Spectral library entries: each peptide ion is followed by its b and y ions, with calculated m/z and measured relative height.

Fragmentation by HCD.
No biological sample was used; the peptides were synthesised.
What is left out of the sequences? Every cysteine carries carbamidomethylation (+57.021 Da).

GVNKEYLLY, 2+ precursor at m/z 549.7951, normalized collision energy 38
1. peak_mz = 136.074, intensity = 85, assignment = imm. Y
2. peak_mz = 157.097, intensity = 11, assignment = b2
3. peak_mz = 182.081, intensity = 100, assignment = y1
4. peak_mz = 271.140, intensity = 10, assignment = b3
5. peak_mz = 295.165, intensity = 35, assignment = y2
6. peak_mz = 399.235, intensity = 15, assignment = b4
7. peak_mz = 528.278, intensity = 27, assignment = b5
8. peak_mz = 691.341, intensity = 48, assignment = b6
9. peak_mz = 700.355, intensity = 1, assignment = y5
10. peak_mz = 804.425, intensity = 39, assignment = b7
11. peak_mz = 828.450, intensity = 1, assignment = y6
12. peak_mz = 917.509, intensity = 5, assignment = b8
13. peak_mz = 942.493, intensity = 2, assignment = y7

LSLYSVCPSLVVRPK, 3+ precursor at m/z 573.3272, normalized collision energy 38
1. peak_mz = 147.113, intensity = 26, assignment = y1
2. peak_mz = 201.123, intensity = 42, assignment = b2
3. peak_mz = 244.166, intensity = 23, assignment = y2
4. peak_mz = 400.267, intensity = 8, assignment = y3
5. peak_mz = 448.290, intensity = 10, assignment = y8^2
6. peak_mz = 499.335, intensity = 22, assignment = y4
7. peak_mz = 528.305, intensity = 11, assignment = y9^2
8. peak_mz = 711.488, intensity = 20, assignment = y6
9. peak_mz = 737.908, intensity = 18, assignment = b13^2
10. peak_mz = 759.429, intensity = 4, assignment = y13^2
11. peak_mz = 895.572, intensity = 100, assignment = y8
12. peak_mz = 1055.603, intensity = 33, assignment = y9
13. peak_mz = 1154.671, intensity = 7, assignment = y10
14. peak_mz = 1241.703, intensity = 11, assignment = y11

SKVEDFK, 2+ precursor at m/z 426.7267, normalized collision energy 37
1. peak_mz = 147.113, intensity = 51, assignment = y1
2. peak_mz = 216.134, intensity = 32, assignment = b2
3. peak_mz = 294.181, intensity = 100, assignment = y2
4. peak_mz = 315.203, intensity = 12, assignment = b3
5. peak_mz = 409.208, intensity = 24, assignment = y3
6. peak_mz = 444.245, intensity = 3, assignment = b4
7. peak_mz = 538.251, intensity = 18, assignment = y4
8. peak_mz = 559.272, intensity = 5, assignment = b5
9. peak_mz = 637.319, intensity = 43, assignment = y5
10. peak_mz = 765.414, intensity = 1, assignment = y6

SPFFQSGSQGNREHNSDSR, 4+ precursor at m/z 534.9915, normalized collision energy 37
1. peak_mz = 175.119, intensity = 10, assignment = y1
2. peak_mz = 185.092, intensity = 25, assignment = b2
3. peak_mz = 262.151, intensity = 100, assignment = y2
4. peak_mz = 332.160, intensity = 13, assignment = b3
5. peak_mz = 377.178, intensity = 3, assignment = y3
6. peak_mz = 464.210, intensity = 8, assignment = y4
7. peak_mz = 479.229, intensity = 5, assignment = b4
8. peak_mz = 481.882, intensity = 2, assignment = y13^3
9. peak_mz = 500.731, intensity = 2, assignment = y8^2
10. peak_mz = 553.579, intensity = 2, assignment = y15^3
11. peak_mz = 557.753, intensity = 2, assignment = y9^2
12. peak_mz = 578.253, intensity = 17, assignment = y5
13. peak_mz = 586.264, intensity = 28, assignment = y10^2
14. peak_mz = 607.287, intensity = 4, assignment = b5
15. peak_mz = 650.293, intensity = 13, assignment = y11^2
16. peak_mz = 693.809, intensity = 10, assignment = y12^2
17. peak_mz = 694.320, intensity = 7, assignment = b6
18. peak_mz = 715.312, intensity = 6, assignment = y6
19. peak_mz = 722.320, intensity = 20, assignment = y13^2
20. peak_mz = 751.341, intensity = 2, assignment = b7
21. peak_mz = 765.836, intensity = 51, assignment = y14^2
22. peak_mz = 829.865, intensity = 19, assignment = y15^2
23. peak_mz = 844.354, intensity = 3, assignment = y7
24. peak_mz = 903.399, intensity = 4, assignment = y16^2

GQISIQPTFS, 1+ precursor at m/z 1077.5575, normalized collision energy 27
1. peak_mz = 186.087, intensity = 30, assignment = b2
2. peak_mz = 253.118, intensity = 9, assignment = y2
3. peak_mz = 299.171, intensity = 29, assignment = b3
4. peak_mz = 354.166, intensity = 4, assignment = y3
5. peak_mz = 386.203, intensity = 28, assignment = b4
6. peak_mz = 451.219, intensity = 100, assignment = y4
7. peak_mz = 499.287, intensity = 22, assignment = b5
8. peak_mz = 579.277, intensity = 43, assignment = y5
9. peak_mz = 627.346, intensity = 30, assignment = b6
10. peak_mz = 692.361, intensity = 2, assignment = y6
11. peak_mz = 724.399, intensity = 3, assignment = b7
12. peak_mz = 779.393, intensity = 3, assignment = y7
13. peak_mz = 825.446, intensity = 4, assignment = b8
14. peak_mz = 892.477, intensity = 3, assignment = y8
15. peak_mz = 972.515, intensity = 8, assignment = b9

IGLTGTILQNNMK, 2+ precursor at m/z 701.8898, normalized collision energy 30
1. peak_mz = 147.113, intensity = 15, assignment = y1
2. peak_mz = 171.113, intensity = 38, assignment = b2
3. peak_mz = 278.153, intensity = 7, assignment = y2
4. peak_mz = 284.197, intensity = 30, assignment = b3
5. peak_mz = 385.245, intensity = 15, assignment = b4
6. peak_mz = 392.196, intensity = 10, assignment = y3
7. peak_mz = 442.266, intensity = 3, assignment = b5
8. peak_mz = 506.239, intensity = 32, assignment = y4
9. peak_mz = 543.314, intensity = 4, assignment = b6
10. peak_mz = 634.298, intensity = 44, assignment = y5
11. peak_mz = 645.348, intensity = 21, assignment = y12^2
12. peak_mz = 747.382, intensity = 97, assignment = y6
13. peak_mz = 860.466, intensity = 47, assignment = y7
14. peak_mz = 961.514, intensity = 35, assignment = y8
15. peak_mz = 1018.535, intensity = 100, assignment = y9
16. peak_mz = 1119.583, intensity = 96, assignment = y10
17. peak_mz = 1232.667, intensity = 8, assignment = y11
18. peak_mz = 1289.688, intensity = 29, assignment = y12

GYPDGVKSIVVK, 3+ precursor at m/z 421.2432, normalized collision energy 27
1. peak_mz = 147.113, intensity = 10, assignment = y1
2. peak_mz = 173.128, intensity = 1, assignment = y3^2
3. peak_mz = 221.092, intensity = 8, assignment = b2
4. peak_mz = 246.181, intensity = 6, assignment = y2
5. peak_mz = 337.234, intensity = 1, assignment = y6^2
6. peak_mz = 345.250, intensity = 3, assignment = y3
7. peak_mz = 415.279, intensity = 11, assignment = y8^2
8. peak_mz = 458.334, intensity = 1, assignment = y4
9. peak_mz = 472.792, intensity = 9, assignment = y9^2
10. peak_mz = 521.319, intensity = 100, assignment = y10^2
11. peak_mz = 545.366, intensity = 5, assignment = y5
12. peak_mz = 602.850, intensity = 1, assignment = y11^2
13. peak_mz = 673.461, intensity = 7, assignment = y6
14. peak_mz = 772.529, intensity = 1, assignment = y7
15. peak_mz = 829.551, intensity = 6, assignment = y8
16. peak_mz = 944.578, intensity = 5, assignment = y9